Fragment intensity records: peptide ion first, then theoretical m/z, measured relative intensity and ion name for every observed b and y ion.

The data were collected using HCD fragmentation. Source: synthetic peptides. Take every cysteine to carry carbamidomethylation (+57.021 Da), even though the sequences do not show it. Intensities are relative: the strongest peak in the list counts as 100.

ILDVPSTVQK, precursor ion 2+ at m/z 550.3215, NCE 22
mass: 147.113; ab: 3; ion: y1
mass: 227.175; ab: 48; ion: b2
mass: 275.171; ab: 2; ion: y2
mass: 330.190; ab: 2; ion: y6^2
mass: 342.202; ab: 47; ion: b3
mass: 374.240; ab: 1; ion: y3
mass: 379.724; ab: 1; ion: y7^2
mass: 437.237; ab: 1; ion: y8^2
mass: 441.271; ab: 25; ion: b4
mass: 475.287; ab: 1; ion: y4
mass: 493.779; ab: 4; ion: y9^2
mass: 538.324; ab: 1; ion: b5
mass: 562.320; ab: 2; ion: y5
mass: 659.372; ab: 100; ion: y6
mass: 758.441; ab: 11; ion: y7
mass: 825.472; ab: 1; ion: b8
mass: 873.468; ab: 73; ion: y8
mass: 953.530; ab: 1; ion: b9
mass: 986.552; ab: 8; ion: y9

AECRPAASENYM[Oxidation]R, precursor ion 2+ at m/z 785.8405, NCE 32
mass: 175.119; ab: 38; ion: y1
mass: 201.087; ab: 5; ion: b2
mass: 322.154; ab: 3; ion: y2
mass: 361.118; ab: 15; ion: b3
mass: 517.219; ab: 68; ion: b4
mass: 527.735; ab: 5; ion: y9^2
mass: 543.735; ab: 9; ion: b10^2
mass: 599.261; ab: 13; ion: y4
mass: 685.309; ab: 4; ion: b6
mass: 685.801; ab: 100; ion: y11^2
mass: 756.346; ab: 15; ion: b7
mass: 815.335; ab: 7; ion: y6
mass: 843.378; ab: 5; ion: b8
mass: 886.372; ab: 9; ion: y7
mass: 972.420; ab: 29; ion: b9
mass: 1054.462; ab: 41; ion: y9
mass: 1086.463; ab: 24; ion: b10
mass: 1249.527; ab: 15; ion: b11
mass: 1396.562; ab: 6; ion: b12

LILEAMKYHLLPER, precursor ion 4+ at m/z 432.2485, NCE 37
mass: 175.119; ab: 47; ion: y1
mass: 201.111; ab: 5; ion: y3^2
mass: 227.175; ab: 22; ion: b2
mass: 304.162; ab: 5; ion: y2
mass: 340.259; ab: 1; ion: b3
mass: 382.724; ab: 18; ion: y6^2
mass: 401.214; ab: 100; ion: y3
mass: 464.256; ab: 6; ion: y7^2
mass: 514.298; ab: 53; ion: y4
mass: 528.303; ab: 13; ion: y8^2
mass: 550.302; ab: 1; ion: b9^2
mass: 593.824; ab: 9; ion: y9^2
mass: 627.382; ab: 56; ion: y5
mass: 629.342; ab: 13; ion: y10^2
mass: 671.380; ab: 1; ion: b6
mass: 693.864; ab: 10; ion: y11^2
mass: 750.406; ab: 3; ion: y12^2
mass: 764.441; ab: 63; ion: y6
mass: 927.505; ab: 50; ion: y7
mass: 962.538; ab: 1; ion: b8
mass: 1055.600; ab: 13; ion: y8
mass: 1099.597; ab: 1; ion: b9
mass: 1186.640; ab: 3; ion: y9
mass: 1257.677; ab: 2; ion: y10

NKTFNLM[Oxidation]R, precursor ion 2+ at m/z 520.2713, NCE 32
mass: 175.119; ab: 16; ion: y1
mass: 243.145; ab: 53; ion: b2
mass: 322.154; ab: 5; ion: y2
mass: 344.193; ab: 21; ion: b3
mass: 348.679; ab: 1; ion: y5^2
mass: 435.238; ab: 7; ion: y3
mass: 463.250; ab: 26; ion: y7^2
mass: 491.261; ab: 3; ion: b4
mass: 549.281; ab: 19; ion: y4
mass: 696.350; ab: 57; ion: y5
mass: 718.388; ab: 1; ion: b6
mass: 797.397; ab: 100; ion: y6
mass: 865.424; ab: 1; ion: b7
mass: 925.492; ab: 1; ion: y7

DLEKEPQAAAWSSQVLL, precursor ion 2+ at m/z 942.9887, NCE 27
mass: 132.102; ab: 3; ion: y1
mass: 229.118; ab: 21; ion: b2
mass: 245.186; ab: 50; ion: y2
mass: 344.254; ab: 11; ion: y3
mass: 358.161; ab: 23; ion: b3
mass: 456.227; ab: 5; ion: b8^2
mass: 472.313; ab: 8; ion: y4
mass: 486.256; ab: 22; ion: b4
mass: 491.746; ab: 16; ion: b9^2
mass: 527.264; ab: 28; ion: b10^2
mass: 559.345; ab: 6; ion: y5
mass: 615.298; ab: 83; ion: b5
mass: 620.304; ab: 37; ion: b11^2
mass: 646.377; ab: 7; ion: y6
mass: 663.820; ab: 33; ion: b12^2
mass: 707.336; ab: 9; ion: b13^2
mass: 712.351; ab: 16; ion: b6
mass: 771.365; ab: 39; ion: b14^2
mass: 820.899; ab: 100; ion: b15^2
mass: 832.456; ab: 20; ion: y7
mass: 840.410; ab: 26; ion: b7
mass: 877.441; ab: 25; ion: b16^2
mass: 903.493; ab: 8; ion: y8
mass: 911.447; ab: 38; ion: b8
mass: 982.484; ab: 65; ion: b9
mass: 1053.521; ab: 100; ion: b10
mass: 1239.600; ab: 41; ion: b11
mass: 1270.679; ab: 12; ion: y12
mass: 1326.632; ab: 12; ion: b12
mass: 1413.664; ab: 5; ion: b13

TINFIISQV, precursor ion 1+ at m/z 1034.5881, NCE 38
mass: 118.086; ab: 1; ion: y1
mass: 215.139; ab: 44; ion: b2
mass: 246.145; ab: 2; ion: y2
mass: 329.182; ab: 100; ion: b3
mass: 333.177; ab: 2; ion: y3
mass: 476.250; ab: 33; ion: b4
mass: 589.334; ab: 3; ion: b5

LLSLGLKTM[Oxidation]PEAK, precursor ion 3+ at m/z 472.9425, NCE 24
mass: 147.113; ab: 1; ion: y1
mass: 218.150; ab: 5; ion: y2
mass: 227.175; ab: 14; ion: b2
mass: 314.207; ab: 3; ion: b3
mass: 410.715; ab: 1; ion: y7^2
mass: 444.245; ab: 2; ion: y4
mass: 495.768; ab: 16; ion: y9^2
mass: 552.310; ab: 8; ion: y10^2
mass: 591.281; ab: 1; ion: y5
mass: 595.826; ab: 100; ion: y11^2
mass: 652.368; ab: 19; ion: y12^2
mass: 692.328; ab: 3; ion: y6
mass: 820.423; ab: 3; ion: y7
mass: 990.529; ab: 2; ion: y9

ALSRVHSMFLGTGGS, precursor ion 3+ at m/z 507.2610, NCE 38
mass: 106.050; ab: 94; ion: y1
mass: 163.071; ab: 23; ion: y2
mass: 185.128; ab: 10; ion: b2
mass: 220.093; ab: 2; ion: y3
mass: 332.698; ab: 23; ion: b6^2
mass: 376.214; ab: 100; ion: b7^2
mass: 441.734; ab: 61; ion: b8^2
mass: 515.269; ab: 68; ion: b9^2
mass: 571.811; ab: 11; ion: b10^2
mass: 600.321; ab: 8; ion: b11^2
mass: 664.389; ab: 17; ion: b6
mass: 751.421; ab: 12; ion: b7
mass: 882.461; ab: 17; ion: b8
mass: 1029.530; ab: 11; ion: b9
mass: 1199.635; ab: 2; ion: b11

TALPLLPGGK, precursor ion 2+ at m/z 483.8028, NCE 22
mass: 173.092; ab: 34; ion: b2
mass: 286.176; ab: 27; ion: b3
mass: 341.218; ab: 47; ion: y7^2
mass: 358.208; ab: 8; ion: y4
mass: 383.229; ab: 1; ion: b4
mass: 397.760; ab: 40; ion: y8^2
mass: 471.293; ab: 2; ion: y5
mass: 496.313; ab: 1; ion: b5
mass: 584.377; ab: 3; ion: y6
mass: 609.397; ab: 1; ion: b6
mass: 681.429; ab: 100; ion: y7
mass: 794.513; ab: 13; ion: y8
mass: 865.551; ab: 1; ion: y9

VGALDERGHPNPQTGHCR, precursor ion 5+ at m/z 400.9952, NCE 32
mass: 157.097; ab: 9; ion: b2
mass: 175.119; ab: 12; ion: y1
mass: 228.134; ab: 5; ion: b3
mass: 236.608; ab: 19; ion: y3^2
mass: 265.119; ab: 5; ion: y4^2
mass: 315.642; ab: 7; ion: y5^2
mass: 335.150; ab: 33; ion: y2
mass: 356.166; ab: 22; ion: y9^3
mass: 379.672; ab: 2; ion: y6^2
mass: 428.198; ab: 100; ion: y7^2
mass: 472.209; ab: 31; ion: y3
mass: 485.220; ab: 17; ion: y8^2
mass: 515.908; ab: 8; ion: y13^3
mass: 529.230; ab: 44; ion: y4
mass: 533.746; ab: 12; ion: y9^2
mass: 554.250; ab: 12; ion: y14^3
mass: 591.945; ab: 8; ion: y15^3
mass: 630.278; ab: 74; ion: y5
mass: 758.336; ab: 22; ion: y6
mass: 855.389; ab: 61; ion: y7
mass: 969.432; ab: 3; ion: y8
mass: 1066.485; ab: 3; ion: y9